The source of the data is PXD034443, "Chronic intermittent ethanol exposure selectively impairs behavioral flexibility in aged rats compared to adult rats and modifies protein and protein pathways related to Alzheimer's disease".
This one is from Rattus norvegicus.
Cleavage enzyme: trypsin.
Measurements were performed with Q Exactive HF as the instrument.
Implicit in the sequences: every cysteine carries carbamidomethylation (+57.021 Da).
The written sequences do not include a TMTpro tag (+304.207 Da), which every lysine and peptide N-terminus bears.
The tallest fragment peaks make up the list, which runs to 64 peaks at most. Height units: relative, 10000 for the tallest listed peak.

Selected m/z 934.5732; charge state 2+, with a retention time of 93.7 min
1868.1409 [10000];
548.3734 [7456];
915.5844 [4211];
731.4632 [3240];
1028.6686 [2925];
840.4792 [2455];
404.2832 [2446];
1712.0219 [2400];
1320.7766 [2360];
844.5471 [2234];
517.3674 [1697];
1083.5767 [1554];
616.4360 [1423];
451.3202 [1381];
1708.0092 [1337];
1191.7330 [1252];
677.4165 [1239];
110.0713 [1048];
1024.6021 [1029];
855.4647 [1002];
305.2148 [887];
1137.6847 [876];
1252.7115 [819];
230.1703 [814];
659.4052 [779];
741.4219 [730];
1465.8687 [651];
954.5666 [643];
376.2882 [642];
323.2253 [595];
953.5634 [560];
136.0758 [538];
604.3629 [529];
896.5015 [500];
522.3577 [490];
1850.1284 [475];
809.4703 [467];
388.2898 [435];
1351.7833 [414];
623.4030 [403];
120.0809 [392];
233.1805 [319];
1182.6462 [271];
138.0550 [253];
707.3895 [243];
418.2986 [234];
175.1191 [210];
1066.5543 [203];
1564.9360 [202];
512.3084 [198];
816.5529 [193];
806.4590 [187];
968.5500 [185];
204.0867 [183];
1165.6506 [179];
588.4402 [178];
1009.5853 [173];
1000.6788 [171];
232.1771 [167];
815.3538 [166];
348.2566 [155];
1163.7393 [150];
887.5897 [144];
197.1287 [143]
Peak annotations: 451.3202 [y1 +K], 548.3734 [y2 +P], 677.4165 [y3 +E], 840.4792 [y4 +Y], 953.5634 [y5 +I], 1024.6021 [y6 +A], 1137.6847 [y7 +L], 1252.7115 [y8 +D], 1351.7833 [y9 +V], 404.2832 [b1 +V], 517.3674 [b2 +L], 616.4360 [b3 +V], 731.4632 [b4 +D], 844.5471 [b5 +L], 915.5844 [b6 +A], 1028.6686 [b7 +I], 1191.7330 [b8 +Y], 1320.7766 [b9 +E], 659.4052 [y3-H2O], 376.2882 [a1], 588.4402 [a3], 816.5529 [a5], 887.5897 [a6], 1000.6788 [a7], 1163.7393 [a8], 1868.1409 [parent], 136.0758 [imm Y], 305.2148 [cleaved tag], 954.5666 [y5 M+1]
Ranking:
- VLVDLAIYEPK | near certain, 99%
Modifications: only the fixed ones
Elemental formula: C76[13C]14H148N14[15N]4O23
Calculated monoisotopic mass: 1867.1316 Da
Error: +0.1 ppm
Backbone bonds with an ion: 10 of 10
Protein: Large ribosomal subunit protein bL20m (Mrpl20, A6IUS6)
Measured neutral mass: 1867.132 Da